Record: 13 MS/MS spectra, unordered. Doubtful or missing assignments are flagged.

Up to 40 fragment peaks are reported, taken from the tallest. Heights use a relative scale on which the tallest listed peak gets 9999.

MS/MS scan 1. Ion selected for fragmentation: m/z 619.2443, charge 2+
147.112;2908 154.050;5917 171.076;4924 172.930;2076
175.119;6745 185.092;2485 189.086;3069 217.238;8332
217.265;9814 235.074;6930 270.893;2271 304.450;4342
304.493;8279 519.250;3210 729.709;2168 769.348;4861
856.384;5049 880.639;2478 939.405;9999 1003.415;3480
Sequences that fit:
- SM(ox)M(ox)SSYSAADR [high, 99%]
Protein: Protein SON (SON, P18583); Precursor neutral mass: 1236.474 Da; Stretches of unproven order: S1-M2, S5-Y6, S7-D10
Matched peaks:
b2-CH4SO: 171.076
y1: 175.119
b2: 235.074
y5: 519.250
y7: 769.348
y8: 856.384
y9: 1003.415

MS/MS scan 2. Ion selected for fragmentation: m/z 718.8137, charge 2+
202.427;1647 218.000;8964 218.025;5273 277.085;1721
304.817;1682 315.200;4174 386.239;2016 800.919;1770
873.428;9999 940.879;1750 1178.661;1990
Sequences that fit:
- SAM(ox)EEPSSSEAPAK [low, 60%]
Precursor neutral mass: 1435.613 Da
Matched peaks:
y3: 315.200
y4: 386.239
y9: 873.428

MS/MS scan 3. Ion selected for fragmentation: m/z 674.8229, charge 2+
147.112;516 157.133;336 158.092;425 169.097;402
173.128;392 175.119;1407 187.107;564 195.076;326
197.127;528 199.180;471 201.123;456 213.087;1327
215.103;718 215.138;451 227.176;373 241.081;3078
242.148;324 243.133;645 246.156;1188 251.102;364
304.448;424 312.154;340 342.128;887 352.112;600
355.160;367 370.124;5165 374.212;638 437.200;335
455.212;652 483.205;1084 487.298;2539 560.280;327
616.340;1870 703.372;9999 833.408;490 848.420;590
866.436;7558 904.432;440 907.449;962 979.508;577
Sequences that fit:
- (pyro)-QEELYSELQAR [high, 99%]
Protein: Plectin (PLEC, Q15149); Precursor neutral mass: 1347.631 Da; Stretches of unproven order: Q1-E2
Matched peaks:
y1-NH3: 158.092
y1: 175.119
a2: 213.087
EL-CO internal: 215.138
b2: 241.081
LQ internal: 242.148
EL internal: 243.133
y2: 246.156
YS internal: 251.102
a3: 342.128
b3-H2O: 352.112
b3: 370.124
y3: 374.212
a4: 455.212
b4: 483.205
y4: 487.298
y5: 616.340
y6: 703.372
y7-H2O: 848.420
y7: 866.436

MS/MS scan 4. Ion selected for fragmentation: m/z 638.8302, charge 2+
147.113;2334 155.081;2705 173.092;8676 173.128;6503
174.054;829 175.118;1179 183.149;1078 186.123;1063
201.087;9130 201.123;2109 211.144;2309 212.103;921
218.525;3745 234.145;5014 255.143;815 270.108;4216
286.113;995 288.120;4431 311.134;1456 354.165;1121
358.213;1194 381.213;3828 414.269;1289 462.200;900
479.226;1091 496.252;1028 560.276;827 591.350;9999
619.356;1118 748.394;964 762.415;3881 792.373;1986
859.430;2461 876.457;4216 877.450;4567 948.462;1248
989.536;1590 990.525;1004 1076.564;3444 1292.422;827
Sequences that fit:
- AESLNGNPLFSK [high, 99%]
Protein: Ferrochelatase, mitochondrial (FECH, P22830); Precursor neutral mass: 1275.646 Da; Stretches of unproven order: A1-E2, G6-N7, P8-L9
Matched peaks:
y1: 147.113
a2: 173.092
SL-CO internal: 173.128
PL-CO internal: 183.149
b2: 201.087
SL internal: 201.123
PL internal: 211.144
NP internal: 212.103
y2: 234.145
b3-H2O: 270.108
NGN internal: 286.113
b3: 288.120
PLF internal: 358.213
y3: 381.213
y5: 591.350
y7: 762.415
y8-NH3: 859.430
y8: 876.457
y9: 989.536
y10: 1076.564

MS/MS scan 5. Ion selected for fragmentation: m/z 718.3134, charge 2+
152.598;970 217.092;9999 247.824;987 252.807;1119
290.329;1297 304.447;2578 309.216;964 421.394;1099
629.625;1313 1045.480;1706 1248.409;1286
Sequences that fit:
- M(ox)ENTGWM(ox)GKGHR [low, 60%]
Precursor neutral mass: 1434.612 Da
Matched peaks:
y9: 1045.480

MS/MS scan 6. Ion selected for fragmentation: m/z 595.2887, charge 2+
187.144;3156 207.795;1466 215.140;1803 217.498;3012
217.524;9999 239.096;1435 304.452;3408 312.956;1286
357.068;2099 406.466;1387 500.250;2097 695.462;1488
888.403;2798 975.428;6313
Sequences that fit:
- ITNM(ox)TFQYR [low, 60%]
Precursor neutral mass: 1188.563 Da
Matched peaks:
a2: 187.144
b2: 215.140
y7: 975.428

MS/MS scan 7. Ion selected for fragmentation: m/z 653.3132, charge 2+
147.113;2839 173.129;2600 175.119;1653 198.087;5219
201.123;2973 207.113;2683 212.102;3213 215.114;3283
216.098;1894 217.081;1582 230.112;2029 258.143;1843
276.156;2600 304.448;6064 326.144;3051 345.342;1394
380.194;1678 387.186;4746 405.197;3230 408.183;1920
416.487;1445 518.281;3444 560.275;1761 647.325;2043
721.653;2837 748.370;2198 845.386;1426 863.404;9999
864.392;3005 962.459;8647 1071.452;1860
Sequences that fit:
- GGTQVDTEIEEK [high, 99%]
Protein: Fibronectin type-III domain-containing protein 3A (FNDC3A, Q9Y2H6); Precursor neutral mass: 1304.612 Da; Stretches of unproven order: G1-T3
Matched peaks:
y1: 147.113
b3-H2O: 198.087
TQ-H2O internal: 212.102
b3: 216.098
DT internal: 217.081
TQ internal: 230.112
y2-H2O: 258.143
y2: 276.156
b4-H2O: 326.144
y3-H2O: 387.186
y3: 405.197
y4: 518.281
y5: 647.325
y6: 748.370
y7-H2O: 845.386
y7: 863.404
y8: 962.459

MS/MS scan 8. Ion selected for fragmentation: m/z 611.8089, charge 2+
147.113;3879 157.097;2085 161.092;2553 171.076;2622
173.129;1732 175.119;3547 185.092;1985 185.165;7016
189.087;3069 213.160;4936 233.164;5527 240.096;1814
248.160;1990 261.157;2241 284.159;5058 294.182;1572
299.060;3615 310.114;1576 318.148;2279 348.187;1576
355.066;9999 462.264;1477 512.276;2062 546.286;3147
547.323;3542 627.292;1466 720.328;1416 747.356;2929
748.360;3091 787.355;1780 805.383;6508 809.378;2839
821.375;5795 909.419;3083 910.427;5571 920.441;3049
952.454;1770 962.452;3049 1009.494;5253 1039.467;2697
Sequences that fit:
- LFSQGQDVSNK [fairly high, 90%]
Protein: Afadin (AFDN, P55196); Precursor neutral mass: 1221.603 Da; Stretches of unproven order: L1-F2, G5-S9
Matched peaks:
y1: 147.113
a2: 233.164
b2: 261.157
b3: 348.187
y7: 747.356
b9: 962.452

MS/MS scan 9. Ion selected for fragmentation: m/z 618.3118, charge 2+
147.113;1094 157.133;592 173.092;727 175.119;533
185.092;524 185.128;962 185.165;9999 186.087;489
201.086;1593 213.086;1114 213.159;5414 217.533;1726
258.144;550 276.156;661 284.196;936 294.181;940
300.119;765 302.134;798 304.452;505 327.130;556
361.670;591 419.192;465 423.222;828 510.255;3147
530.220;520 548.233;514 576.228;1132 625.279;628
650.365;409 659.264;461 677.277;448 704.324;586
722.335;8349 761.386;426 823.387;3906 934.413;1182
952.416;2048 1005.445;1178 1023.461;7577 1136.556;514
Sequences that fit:
- VLAETPDSFEK [high, 99%]
Protein: Nuclear pore complex protein Nup88 (NUP88, Q99567); Precursor neutral mass: 1234.609 Da; Stretches of unproven order: none
Matched peaks:
y1: 147.113
LA-CO internal: 157.133
AE-CO internal: 173.092
PD-CO internal: 185.092
LA internal: 185.128
a2: 185.165
AE internal: 201.086
PD internal: 213.086
b2: 213.159
y2-H2O: 258.144
y2: 276.156
b3: 284.196
PDS internal: 300.119
AET internal: 302.134
y6++: 361.670
y3: 423.222
y4: 510.255
PDSFE internal: 576.228
y5: 625.279
y6-H2O: 704.324
y6: 722.335
y7: 823.387
y8-H2O: 934.413
y8: 952.416
y9-H2O: 1005.445
y9: 1023.461
y10: 1136.556

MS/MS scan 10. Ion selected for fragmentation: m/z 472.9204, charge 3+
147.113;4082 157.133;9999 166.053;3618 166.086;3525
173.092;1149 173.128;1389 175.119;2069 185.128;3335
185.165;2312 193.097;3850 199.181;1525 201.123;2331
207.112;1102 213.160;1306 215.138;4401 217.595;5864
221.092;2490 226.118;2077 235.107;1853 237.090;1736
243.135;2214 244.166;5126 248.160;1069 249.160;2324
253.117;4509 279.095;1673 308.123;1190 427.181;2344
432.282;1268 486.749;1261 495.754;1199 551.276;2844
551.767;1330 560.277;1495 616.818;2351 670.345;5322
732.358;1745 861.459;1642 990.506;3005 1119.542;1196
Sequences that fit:
- AIIEEGDKEIATK [medium, 80%]
Precursor neutral mass: 1415.739 Da
Matched peaks:
y1: 147.113
a2: 157.133
b2: 185.128
y2: 248.160
y4: 432.282
y9-H2O++: 486.749
y9++: 495.754
y10-H2O++: 551.276
y10-NH3++: 551.767
y10++: 560.277
y11++: 616.818
y8: 861.459
y9: 990.506
y10: 1119.542

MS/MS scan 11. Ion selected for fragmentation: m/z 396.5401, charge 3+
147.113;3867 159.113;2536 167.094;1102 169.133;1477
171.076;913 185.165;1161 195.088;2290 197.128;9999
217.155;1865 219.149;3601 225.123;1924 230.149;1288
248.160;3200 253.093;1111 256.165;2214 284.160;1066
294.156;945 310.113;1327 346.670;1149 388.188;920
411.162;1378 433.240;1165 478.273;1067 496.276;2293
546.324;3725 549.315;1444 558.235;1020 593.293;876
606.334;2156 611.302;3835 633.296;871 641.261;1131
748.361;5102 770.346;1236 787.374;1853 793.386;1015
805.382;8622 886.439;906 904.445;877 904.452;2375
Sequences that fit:
- (ac)-M(ox)KRHEMVAK [low, 50%]
- (ac)-MKRHEM(ox)VAK [very low, 20%]
Precursor neutral mass: 1186.598 Da
Matched peaks (first sequence):
y1: 147.113
y3++: 159.113
b4-H2O: 593.293
b4: 611.302

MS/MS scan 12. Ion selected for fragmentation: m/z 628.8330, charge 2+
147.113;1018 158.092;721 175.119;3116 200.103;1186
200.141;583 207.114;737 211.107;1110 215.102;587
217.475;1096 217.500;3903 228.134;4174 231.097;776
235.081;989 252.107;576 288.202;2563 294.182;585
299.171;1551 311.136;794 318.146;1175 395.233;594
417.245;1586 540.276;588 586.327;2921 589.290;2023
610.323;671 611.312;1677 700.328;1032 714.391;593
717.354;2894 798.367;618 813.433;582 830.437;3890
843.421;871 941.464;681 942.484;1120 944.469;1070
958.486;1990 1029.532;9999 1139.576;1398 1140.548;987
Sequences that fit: unidentified
Precursor neutral mass: 1255.651 Da

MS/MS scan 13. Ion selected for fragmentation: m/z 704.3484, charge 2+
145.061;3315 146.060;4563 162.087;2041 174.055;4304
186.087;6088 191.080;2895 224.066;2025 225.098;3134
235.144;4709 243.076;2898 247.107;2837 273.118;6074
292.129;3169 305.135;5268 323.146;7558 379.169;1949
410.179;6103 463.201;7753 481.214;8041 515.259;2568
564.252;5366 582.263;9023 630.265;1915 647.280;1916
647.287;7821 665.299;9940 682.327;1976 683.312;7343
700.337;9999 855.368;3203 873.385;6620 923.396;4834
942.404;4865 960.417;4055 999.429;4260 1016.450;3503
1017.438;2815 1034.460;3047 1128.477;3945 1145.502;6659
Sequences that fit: unknown
Precursor neutral mass: 1406.682 Da

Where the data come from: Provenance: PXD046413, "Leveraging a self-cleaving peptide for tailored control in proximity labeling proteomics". The sample was sourced from Homo sapiens. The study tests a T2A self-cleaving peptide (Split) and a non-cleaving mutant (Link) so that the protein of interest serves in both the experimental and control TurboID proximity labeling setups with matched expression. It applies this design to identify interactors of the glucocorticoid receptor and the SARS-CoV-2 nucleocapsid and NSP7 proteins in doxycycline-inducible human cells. Enzyme: trypsin. MS instrument: Q Exactive HF. The peak lists were processed by MaxQuant, which moves fragments of known charge to their 1+ m/z.